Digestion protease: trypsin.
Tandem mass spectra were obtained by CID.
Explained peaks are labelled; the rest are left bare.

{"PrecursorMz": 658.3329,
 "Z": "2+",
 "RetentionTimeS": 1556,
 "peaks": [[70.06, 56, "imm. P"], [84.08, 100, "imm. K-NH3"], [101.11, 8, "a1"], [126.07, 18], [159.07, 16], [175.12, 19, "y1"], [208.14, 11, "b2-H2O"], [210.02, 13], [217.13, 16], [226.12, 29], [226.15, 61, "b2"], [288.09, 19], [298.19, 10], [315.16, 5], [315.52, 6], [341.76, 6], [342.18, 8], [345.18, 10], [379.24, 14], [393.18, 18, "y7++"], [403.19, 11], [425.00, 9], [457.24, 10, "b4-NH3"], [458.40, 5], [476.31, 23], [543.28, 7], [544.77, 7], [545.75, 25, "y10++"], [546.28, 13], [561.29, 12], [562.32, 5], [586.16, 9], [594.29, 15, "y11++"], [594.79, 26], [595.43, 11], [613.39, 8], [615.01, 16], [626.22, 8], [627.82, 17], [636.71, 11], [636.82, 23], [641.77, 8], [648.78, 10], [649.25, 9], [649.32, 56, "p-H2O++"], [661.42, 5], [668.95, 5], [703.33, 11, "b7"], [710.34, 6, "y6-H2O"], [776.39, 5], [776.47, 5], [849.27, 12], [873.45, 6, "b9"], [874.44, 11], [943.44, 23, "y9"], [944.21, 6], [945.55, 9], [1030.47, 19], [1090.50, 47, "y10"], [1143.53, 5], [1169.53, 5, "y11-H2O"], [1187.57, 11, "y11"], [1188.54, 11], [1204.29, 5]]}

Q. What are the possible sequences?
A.
1) KPFTGGDAVMHR	0.99

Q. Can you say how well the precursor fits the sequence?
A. Calculated m/z: 658.3324; error: +0.7 ppm.

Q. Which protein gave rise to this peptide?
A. Extracellular solute-binding protein (rbsB-2, I3R826), residues 326 to 337.